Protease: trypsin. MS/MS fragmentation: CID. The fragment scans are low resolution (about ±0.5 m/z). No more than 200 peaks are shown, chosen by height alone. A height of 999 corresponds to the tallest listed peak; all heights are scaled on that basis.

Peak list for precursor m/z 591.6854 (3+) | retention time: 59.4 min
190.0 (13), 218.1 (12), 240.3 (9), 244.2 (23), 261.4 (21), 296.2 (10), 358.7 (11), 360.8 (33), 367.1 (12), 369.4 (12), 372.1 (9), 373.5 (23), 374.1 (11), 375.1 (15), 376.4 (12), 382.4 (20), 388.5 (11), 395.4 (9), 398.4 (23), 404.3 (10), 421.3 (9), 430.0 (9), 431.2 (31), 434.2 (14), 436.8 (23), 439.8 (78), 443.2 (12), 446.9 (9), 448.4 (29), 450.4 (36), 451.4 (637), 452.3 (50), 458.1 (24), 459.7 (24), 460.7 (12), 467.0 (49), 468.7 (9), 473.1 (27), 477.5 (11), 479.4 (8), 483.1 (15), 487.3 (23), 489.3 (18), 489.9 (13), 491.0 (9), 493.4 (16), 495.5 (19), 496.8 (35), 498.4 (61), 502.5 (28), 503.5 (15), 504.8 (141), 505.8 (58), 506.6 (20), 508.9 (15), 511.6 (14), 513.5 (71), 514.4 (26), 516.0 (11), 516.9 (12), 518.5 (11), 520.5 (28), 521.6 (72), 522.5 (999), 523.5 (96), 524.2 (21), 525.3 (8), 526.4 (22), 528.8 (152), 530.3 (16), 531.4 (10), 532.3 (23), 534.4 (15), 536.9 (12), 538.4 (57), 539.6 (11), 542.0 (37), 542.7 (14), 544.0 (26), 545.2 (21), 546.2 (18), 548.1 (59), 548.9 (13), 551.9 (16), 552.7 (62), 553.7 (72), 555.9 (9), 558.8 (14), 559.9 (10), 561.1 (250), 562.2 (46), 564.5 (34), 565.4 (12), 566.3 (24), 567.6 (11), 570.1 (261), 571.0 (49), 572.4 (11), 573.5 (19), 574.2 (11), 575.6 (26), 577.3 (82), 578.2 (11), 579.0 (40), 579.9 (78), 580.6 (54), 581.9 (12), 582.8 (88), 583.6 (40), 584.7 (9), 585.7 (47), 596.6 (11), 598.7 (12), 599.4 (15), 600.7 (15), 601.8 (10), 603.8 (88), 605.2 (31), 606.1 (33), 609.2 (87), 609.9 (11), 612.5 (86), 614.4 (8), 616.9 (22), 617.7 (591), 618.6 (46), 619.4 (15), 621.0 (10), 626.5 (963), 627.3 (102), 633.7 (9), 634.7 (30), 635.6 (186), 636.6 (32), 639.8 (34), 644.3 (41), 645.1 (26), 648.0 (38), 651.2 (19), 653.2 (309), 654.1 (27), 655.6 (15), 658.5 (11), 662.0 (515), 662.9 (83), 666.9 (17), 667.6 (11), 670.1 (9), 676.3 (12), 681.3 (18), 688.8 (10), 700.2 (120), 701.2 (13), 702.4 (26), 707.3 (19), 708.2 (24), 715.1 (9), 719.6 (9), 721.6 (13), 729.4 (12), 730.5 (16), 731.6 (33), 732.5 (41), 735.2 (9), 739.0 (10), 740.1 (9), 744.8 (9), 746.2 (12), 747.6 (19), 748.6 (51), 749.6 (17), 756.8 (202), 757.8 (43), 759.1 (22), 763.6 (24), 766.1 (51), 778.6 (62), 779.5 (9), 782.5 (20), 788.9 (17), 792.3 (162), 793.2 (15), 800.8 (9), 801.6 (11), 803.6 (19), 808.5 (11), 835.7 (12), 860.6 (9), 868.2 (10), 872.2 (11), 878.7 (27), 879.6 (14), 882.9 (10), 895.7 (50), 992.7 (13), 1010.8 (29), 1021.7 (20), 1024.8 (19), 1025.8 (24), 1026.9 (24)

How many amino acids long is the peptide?
10 residues long.

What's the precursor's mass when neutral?
The calculation (m/z − 1.00728) × 3 returns 1772.034 Da.

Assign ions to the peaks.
{"451.4": "y1", "452.3": "y1 M+1", "520.5": "b2", "522.5": "y2", "523.5": "y2 M+1", "561.1": "b7-18^2+ or y7-18^2+", "570.1": "y7^2+ or b7^2+", "617.7": "b8-18^2+ or y3-18", "626.5": "b8^2+", "635.6": "y3", "636.6": "y3 M+1", "653.2": "b9-18^2+", "662.0": "b9^2+", "748.6": "b4", "749.6": "b4 M+1", "763.6": "y4", "895.7": "b5", "1010.8": "b6", "1025.8": "y6"}

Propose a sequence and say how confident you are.
SK[TMTpro]DIFDQLAK[TMTpro]
Est. probability: 0.99

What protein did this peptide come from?
DNA replication licensing factor MCM3 (MCM3, P25205), residues 292 to 301.

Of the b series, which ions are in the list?
b2, b4, b5, b6, b8 and b9.

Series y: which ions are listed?
y1, y2, y3, y4 and y6.